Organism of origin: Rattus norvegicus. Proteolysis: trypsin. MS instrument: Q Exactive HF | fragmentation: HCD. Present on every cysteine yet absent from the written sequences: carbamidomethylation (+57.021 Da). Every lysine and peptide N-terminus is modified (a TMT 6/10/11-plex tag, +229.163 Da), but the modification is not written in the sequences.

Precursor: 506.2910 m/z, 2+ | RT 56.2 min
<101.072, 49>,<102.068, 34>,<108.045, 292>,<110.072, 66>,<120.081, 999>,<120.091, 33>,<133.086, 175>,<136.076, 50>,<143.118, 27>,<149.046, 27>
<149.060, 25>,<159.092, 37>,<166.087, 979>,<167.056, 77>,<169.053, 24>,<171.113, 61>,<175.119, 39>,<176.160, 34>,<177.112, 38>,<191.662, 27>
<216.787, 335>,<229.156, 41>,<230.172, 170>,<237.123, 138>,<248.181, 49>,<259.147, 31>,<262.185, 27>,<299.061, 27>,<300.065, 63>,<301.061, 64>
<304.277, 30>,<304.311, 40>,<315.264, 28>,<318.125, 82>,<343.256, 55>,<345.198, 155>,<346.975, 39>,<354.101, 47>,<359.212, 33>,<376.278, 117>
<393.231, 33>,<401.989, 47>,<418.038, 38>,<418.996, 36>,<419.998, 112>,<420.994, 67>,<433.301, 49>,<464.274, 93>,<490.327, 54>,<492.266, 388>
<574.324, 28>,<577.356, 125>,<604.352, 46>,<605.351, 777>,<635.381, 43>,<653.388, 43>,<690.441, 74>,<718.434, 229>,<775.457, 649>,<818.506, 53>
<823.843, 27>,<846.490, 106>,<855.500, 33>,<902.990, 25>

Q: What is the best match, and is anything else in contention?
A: DFLLGAF (confidence 0.98)

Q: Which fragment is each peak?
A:
- 120.081: immonium F
- 166.087: y1
- 605.351: b3
- 775.457: b5
- 492.266: b2
- 718.434: b4
- 230.172: tag ion
- 345.198: b1
- 237.123: y2
- 577.356: a3
- 846.490: b6
- 464.274: a2
- 690.441: a4
- 171.113: int(LG)
- 143.118: int(LG-CO)